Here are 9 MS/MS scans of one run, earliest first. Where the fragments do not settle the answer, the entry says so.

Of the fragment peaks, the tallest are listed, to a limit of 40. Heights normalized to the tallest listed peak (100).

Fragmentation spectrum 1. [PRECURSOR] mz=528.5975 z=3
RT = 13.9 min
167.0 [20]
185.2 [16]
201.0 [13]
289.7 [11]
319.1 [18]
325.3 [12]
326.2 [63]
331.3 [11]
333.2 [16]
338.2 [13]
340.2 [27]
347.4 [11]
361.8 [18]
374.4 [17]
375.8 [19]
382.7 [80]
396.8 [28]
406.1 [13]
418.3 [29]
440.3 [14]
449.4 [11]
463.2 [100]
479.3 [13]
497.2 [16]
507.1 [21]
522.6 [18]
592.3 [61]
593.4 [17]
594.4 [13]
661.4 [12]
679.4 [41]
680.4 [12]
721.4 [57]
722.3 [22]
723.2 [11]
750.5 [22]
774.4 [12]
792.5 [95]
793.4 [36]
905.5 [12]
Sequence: (+57.02)-HKAGEVIAEEGSSGR, probability 70%
Peak identities: y3+ (319.1) | y4+ (406.1) | y5+ (463.2) | y6+ (592.3) | y7+ (721.4) | y9+ (905.5) | b6+ (679.4) | b6++ (340.2) | b6-H2O+ (661.4) | a1+ (167.0) | y8++ or b7++ (396.8) | y8-H2O+ or b7-H2O+ (774.4) | b7+ or y8+ (792.5) | parent-H2O+++ (522.6) | y6+ isotope (593.4) | b6+ isotope (680.4) | y7+ isotope (722.3)

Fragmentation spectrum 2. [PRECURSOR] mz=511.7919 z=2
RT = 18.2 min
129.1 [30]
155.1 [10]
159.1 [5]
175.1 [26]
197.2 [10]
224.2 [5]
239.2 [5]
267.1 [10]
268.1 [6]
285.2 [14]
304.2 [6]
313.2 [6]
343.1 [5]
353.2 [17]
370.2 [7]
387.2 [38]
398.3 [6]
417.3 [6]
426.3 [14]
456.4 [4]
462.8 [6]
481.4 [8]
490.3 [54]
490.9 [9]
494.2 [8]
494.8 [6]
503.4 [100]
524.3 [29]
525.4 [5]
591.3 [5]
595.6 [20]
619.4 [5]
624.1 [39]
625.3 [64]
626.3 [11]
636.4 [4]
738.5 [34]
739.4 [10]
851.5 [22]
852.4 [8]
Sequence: (+43.01)-KLLTHPDR, probability 45%; K(+43.01)LLTHPDR, probability 45%
Localization is not certain.
Peak identities, taking the likeliest candidate: y1+ (175.1) | y3+ (387.2) | y4+ (524.3) | y5+ (625.3) | y5++ (313.2) | y6+ (738.5) | y7+ (851.5) | y7++ (426.3) | b2+ (285.2) | b3+ (398.3) | b5+ (636.4) | y5-H2O++ (304.2) | y7-H2O++ (417.3) | b2-H2O+ (267.1) | b4-H2O+ (481.4) | b5-NH3+ (619.4) | y4+ isotope (525.4) | y5+ isotope (626.3) | y6+ isotope (739.4) | y7+ isotope (852.4)

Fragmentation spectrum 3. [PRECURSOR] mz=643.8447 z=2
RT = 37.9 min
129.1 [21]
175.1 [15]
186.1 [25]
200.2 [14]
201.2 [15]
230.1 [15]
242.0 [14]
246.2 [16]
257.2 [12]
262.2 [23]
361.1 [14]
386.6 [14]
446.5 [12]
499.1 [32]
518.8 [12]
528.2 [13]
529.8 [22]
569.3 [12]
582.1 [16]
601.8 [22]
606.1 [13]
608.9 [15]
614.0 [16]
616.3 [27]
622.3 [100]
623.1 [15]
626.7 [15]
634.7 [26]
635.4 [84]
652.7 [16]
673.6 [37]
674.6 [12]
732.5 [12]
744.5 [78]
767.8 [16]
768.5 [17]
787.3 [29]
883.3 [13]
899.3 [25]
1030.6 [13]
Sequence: ANADK(+43.01)AAQLVSR, probability 85%
Theoretical neutral mass: 1285.6739 Da
Precursor mass error: +0.8 ppm
Explained intensity: 25%
Bonds covered: 7 of 11
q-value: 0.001
Peak identities: y1+ (175.1) | y2+ (262.2) | y3+ (361.1) | y6+ (673.6) | y7+ (744.5) | y9+ (1030.6) | b2+ (186.1) | b3+ (257.2) | y6+ isotope (674.6)

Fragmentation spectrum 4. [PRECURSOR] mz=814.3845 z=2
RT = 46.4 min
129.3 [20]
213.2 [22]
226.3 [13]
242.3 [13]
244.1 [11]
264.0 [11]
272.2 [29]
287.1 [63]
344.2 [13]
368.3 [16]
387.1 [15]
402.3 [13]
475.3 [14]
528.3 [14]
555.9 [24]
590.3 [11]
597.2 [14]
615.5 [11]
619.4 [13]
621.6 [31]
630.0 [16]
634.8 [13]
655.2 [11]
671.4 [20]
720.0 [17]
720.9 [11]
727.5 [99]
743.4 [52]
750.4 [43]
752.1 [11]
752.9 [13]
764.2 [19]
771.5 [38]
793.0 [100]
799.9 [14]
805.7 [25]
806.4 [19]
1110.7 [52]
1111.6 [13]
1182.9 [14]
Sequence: (+43.01)-MPDMPAAKPASSEPR, probability 40%
Peak identities: y7+ (743.4) | y11+ (1110.7) | y11++ (555.9) | y12++ (621.6) | b3+ (387.1) | b5-H2O+ (597.2) | a2+ (244.1) | b2+ or y2+ (272.2) | y14++ or b14++ (727.5) | parent-H2O++ (805.7) | y11+ isotope (1111.6)

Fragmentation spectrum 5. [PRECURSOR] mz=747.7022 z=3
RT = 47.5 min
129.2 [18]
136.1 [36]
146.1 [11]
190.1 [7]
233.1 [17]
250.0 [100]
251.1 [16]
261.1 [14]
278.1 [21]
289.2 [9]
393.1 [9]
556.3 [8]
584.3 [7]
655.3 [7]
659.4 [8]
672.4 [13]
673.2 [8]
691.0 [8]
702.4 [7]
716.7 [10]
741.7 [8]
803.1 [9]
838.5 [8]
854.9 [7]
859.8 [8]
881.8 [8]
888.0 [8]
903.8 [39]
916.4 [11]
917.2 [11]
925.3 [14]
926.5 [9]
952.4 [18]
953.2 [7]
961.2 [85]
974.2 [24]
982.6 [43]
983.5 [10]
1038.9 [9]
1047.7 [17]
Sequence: unknown

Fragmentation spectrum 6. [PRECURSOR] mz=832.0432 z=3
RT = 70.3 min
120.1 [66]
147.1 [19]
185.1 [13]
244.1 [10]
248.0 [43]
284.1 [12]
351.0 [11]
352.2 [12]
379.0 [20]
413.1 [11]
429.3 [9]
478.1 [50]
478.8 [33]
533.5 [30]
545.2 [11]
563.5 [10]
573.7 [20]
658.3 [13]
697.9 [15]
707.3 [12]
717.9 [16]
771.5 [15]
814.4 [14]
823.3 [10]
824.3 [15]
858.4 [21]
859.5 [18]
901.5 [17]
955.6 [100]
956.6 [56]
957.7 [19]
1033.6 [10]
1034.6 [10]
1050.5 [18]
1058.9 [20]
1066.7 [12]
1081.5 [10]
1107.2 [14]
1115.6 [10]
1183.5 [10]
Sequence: (+43.01)-GFMTTIHSYTNDQPSLDQMHK, probability 85%
Theoretical neutral mass: 2493.1053 Da
Precursor mass error: +1.0 ppm
Explained intensity: 55%
Bonds covered: 9 of 20
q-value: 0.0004
Peak identities: y1+ (147.1) | y2+ (284.1) | y5+ (658.3) | y6+ (771.5) | y7+ (858.4) | y8+ (955.6) | y8++ (478.1) | y12++ (707.3) | y18++ (1058.9) | b2+ (248.0) | b3+ (379.0) | b9+ (1081.5) | imm. F (120.1) | y8+ isotope (956.6)

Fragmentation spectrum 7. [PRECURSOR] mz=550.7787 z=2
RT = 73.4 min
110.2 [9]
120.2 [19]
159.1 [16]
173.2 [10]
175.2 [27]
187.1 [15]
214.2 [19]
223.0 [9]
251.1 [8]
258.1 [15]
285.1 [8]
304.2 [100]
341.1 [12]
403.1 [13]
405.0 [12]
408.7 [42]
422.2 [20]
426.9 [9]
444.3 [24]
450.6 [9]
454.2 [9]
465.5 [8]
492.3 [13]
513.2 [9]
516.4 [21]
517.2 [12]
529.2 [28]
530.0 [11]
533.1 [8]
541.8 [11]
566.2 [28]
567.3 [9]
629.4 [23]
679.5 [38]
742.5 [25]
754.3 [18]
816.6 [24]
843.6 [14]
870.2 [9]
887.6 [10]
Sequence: (+43.01)-GLAHLFDER, probability 85%
Theoretical neutral mass: 1099.5411 Da
Precursor mass error: +1.6 ppm
Explained intensity: 54%
Bonds covered: 6 of 8
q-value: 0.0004
Peak identities: y1+ (175.2) | y2+ (304.2) | y4+ (566.2) | y5+ (679.5) | y6+ (816.6) | y6++ (408.7) | y7+ (887.6) | y7++ (444.3) | b2+ (214.2) | b3+ (285.1) | b4+ (422.2) | parent-H2O++ (541.8) | imm. H (110.2) | imm. F (120.2) | y4+ isotope (567.3)

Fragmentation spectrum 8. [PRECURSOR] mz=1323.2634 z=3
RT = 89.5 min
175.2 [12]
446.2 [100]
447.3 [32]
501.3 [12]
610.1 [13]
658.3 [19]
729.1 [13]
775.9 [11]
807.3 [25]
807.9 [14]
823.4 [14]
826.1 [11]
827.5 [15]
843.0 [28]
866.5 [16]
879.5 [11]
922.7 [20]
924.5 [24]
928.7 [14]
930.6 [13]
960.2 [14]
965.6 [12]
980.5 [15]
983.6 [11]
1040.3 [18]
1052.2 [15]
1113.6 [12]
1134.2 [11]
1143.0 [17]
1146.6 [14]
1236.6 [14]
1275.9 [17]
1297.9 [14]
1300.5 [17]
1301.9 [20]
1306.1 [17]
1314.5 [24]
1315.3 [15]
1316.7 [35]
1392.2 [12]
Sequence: IDTC(+57.02)AAEFKAPTAYMYSTYVAPFAGQTSDEAYPSDK at M+1, probability 60%
Peak identities: y3++ (175.2) | y4+ (446.2) | y8+ (924.5) | b23++ (1300.5) | parent-H2O+++ (1316.7) | y4+ isotope (447.3)

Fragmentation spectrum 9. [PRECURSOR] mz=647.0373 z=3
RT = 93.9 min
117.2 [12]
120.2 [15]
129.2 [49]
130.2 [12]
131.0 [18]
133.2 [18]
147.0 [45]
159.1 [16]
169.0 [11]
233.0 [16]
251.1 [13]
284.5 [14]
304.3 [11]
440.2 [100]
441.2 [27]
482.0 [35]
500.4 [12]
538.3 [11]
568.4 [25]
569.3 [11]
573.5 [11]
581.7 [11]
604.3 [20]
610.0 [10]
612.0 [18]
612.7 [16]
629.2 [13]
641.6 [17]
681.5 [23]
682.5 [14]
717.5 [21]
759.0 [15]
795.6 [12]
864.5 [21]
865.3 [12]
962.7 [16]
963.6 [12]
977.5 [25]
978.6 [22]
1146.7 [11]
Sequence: (+27.99)-FGAYHIFLPALLKPAPR, probability 80%
Peak identities: y4+ (440.2) | y5+ (568.4) | y6+ (681.5) | y9+ (962.7) | y9++ (482.0) | y11++ (612.0) | b3+ (304.3) | b5+ (604.3) | b6+ (717.5) | b7+ (864.5) | b8+ (977.5) | b10++ (573.5) | imm. F (120.2) | y4+ isotope (441.2) | y5+ isotope (569.3) | b7+ isotope (865.3) | y9+ isotope (963.6)

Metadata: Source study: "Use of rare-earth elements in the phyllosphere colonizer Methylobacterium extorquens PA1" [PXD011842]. The sample is from Methylorubrum extorquens PA1. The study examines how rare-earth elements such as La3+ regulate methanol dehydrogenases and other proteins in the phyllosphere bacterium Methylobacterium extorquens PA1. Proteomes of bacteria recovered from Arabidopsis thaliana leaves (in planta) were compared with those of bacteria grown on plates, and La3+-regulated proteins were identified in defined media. Experimental condition: strain: PA1; material: bacterial cells. Protein cleavage by trypsin. Instrument: Orbitrap Fusion; fragmentation: HCD. MS2 resolution: low (0.5 m/z tolerance).